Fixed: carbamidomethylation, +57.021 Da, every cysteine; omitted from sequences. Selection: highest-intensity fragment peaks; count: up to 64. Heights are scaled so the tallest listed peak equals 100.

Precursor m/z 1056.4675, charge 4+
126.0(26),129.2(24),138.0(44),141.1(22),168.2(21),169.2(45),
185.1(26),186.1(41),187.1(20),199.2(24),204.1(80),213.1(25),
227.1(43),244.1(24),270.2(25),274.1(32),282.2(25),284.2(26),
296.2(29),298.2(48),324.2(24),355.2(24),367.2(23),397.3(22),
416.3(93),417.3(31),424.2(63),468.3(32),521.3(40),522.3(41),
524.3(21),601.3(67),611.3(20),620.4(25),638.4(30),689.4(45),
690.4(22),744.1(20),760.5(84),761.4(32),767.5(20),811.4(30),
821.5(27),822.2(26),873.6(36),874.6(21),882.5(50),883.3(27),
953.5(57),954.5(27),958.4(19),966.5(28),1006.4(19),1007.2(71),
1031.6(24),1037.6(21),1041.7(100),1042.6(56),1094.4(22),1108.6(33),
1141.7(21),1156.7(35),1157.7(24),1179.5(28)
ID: no peptide assigned

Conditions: The material is from Homo sapiens. For these measurements the instrument was Orbitrap Fusion Lumos. The fragment scans are low resolution (about ±0.5 m/z).